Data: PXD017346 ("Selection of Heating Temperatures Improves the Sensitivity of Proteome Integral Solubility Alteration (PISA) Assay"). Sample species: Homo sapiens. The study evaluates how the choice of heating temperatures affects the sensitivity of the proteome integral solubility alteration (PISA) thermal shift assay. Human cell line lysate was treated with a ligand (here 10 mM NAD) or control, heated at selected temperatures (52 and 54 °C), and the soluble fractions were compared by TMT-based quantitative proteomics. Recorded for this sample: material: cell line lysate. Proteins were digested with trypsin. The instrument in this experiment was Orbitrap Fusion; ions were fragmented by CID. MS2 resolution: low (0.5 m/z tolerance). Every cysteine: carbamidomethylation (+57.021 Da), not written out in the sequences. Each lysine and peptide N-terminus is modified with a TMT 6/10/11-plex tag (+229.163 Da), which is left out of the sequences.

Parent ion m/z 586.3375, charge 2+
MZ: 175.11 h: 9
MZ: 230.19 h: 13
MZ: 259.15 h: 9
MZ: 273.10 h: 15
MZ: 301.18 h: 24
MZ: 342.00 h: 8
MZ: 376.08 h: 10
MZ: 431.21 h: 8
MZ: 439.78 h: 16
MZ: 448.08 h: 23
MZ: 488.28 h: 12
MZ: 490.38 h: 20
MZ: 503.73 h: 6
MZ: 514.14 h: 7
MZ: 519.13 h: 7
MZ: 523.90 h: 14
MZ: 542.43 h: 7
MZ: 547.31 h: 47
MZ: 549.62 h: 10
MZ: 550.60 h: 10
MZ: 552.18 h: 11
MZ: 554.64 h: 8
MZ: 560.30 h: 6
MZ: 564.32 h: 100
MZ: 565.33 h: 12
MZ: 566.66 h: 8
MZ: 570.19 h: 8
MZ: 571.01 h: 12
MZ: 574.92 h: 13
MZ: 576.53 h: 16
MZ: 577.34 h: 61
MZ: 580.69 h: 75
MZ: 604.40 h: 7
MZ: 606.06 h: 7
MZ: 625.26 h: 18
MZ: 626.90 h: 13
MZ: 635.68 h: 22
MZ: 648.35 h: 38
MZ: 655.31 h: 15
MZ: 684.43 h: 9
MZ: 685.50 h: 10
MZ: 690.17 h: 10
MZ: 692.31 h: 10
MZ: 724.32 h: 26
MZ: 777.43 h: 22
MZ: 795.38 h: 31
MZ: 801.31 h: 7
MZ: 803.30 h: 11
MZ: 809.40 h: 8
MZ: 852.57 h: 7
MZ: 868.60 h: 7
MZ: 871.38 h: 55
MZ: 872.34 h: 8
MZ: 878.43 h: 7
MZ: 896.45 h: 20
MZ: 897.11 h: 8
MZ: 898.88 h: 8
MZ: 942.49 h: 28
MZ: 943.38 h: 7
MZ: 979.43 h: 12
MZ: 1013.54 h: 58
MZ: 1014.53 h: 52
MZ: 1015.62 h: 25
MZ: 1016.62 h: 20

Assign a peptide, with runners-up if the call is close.
AFVTFTTR
Assignment confidence: very strong, 99%

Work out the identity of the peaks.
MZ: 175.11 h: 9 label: y1
MZ: 230.19 h: 13 label: ?
MZ: 259.15 h: 9 label: ?
MZ: 273.10 h: 15 label: a1
MZ: 301.18 h: 24 label: b1
MZ: 342.00 h: 8 label: ?
MZ: 376.08 h: 10 label: ?
MZ: 431.21 h: 8 label: ?
MZ: 439.78 h: 16 label: ?
MZ: 448.08 h: 23 label: b2
MZ: 488.28 h: 12 label: ?
MZ: 490.38 h: 20 label: ?
MZ: 503.73 h: 6 label: ?
MZ: 514.14 h: 7 label: ?
MZ: 519.13 h: 7 label: ?
MZ: 523.90 h: 14 label: ?
MZ: 542.43 h: 7 label: ?
MZ: 547.31 h: 47 label: b3
MZ: 549.62 h: 10 label: ?
MZ: 550.60 h: 10 label: ?
MZ: 552.18 h: 11 label: ?
MZ: 554.64 h: 8 label: ?
MZ: 560.30 h: 6 label: ?
MZ: 564.32 h: 100 label: ?
MZ: 565.33 h: 12 label: ?
MZ: 566.66 h: 8 label: ?
MZ: 570.19 h: 8 label: ?
MZ: 571.01 h: 12 label: ?
MZ: 574.92 h: 13 label: ?
MZ: 576.53 h: 16 label: ?
MZ: 577.34 h: 61 label: precursor-H2O²⁺
MZ: 580.69 h: 75 label: ?
MZ: 604.40 h: 7 label: ?
MZ: 606.06 h: 7 label: ?
MZ: 625.26 h: 18 label: y5
MZ: 626.90 h: 13 label: ?
MZ: 635.68 h: 22 label: ?
MZ: 648.35 h: 38 label: b4
MZ: 655.31 h: 15 label: ?
MZ: 684.43 h: 9 label: ?
MZ: 685.50 h: 10 label: ?
MZ: 690.17 h: 10 label: ?
MZ: 692.31 h: 10 label: ?
MZ: 724.32 h: 26 label: y6
MZ: 777.43 h: 22 label: b5-H2O
MZ: 795.38 h: 31 label: b5
MZ: 801.31 h: 7 label: ?
MZ: 803.30 h: 11 label: ?
MZ: 809.40 h: 8 label: ?
MZ: 852.57 h: 7 label: ?
MZ: 868.60 h: 7 label: ?
MZ: 871.38 h: 55 label: y7
MZ: 872.34 h: 8 label: y7 isotope
MZ: 878.43 h: 7 label: b6-H2O
MZ: 896.45 h: 20 label: b6
MZ: 897.11 h: 8 label: ?
MZ: 898.88 h: 8 label: ?
MZ: 942.49 h: 28 label: ?
MZ: 943.38 h: 7 label: ?
MZ: 979.43 h: 12 label: b7-H2O
MZ: 1013.54 h: 58 label: ?
MZ: 1014.53 h: 52 label: ?
MZ: 1015.62 h: 25 label: ?
MZ: 1016.62 h: 20 label: ?

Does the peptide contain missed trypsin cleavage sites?
Zero.

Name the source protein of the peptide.
CUGBP Elav-like family member 1 (CELF1, Q92879), residues 151 to 158.

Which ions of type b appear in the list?
b1, b2, b3, b4, b5 and b6.

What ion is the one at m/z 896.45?
m/z 896.45 represents b6, namely the first 6 residues (AFVTFT), charge 1+.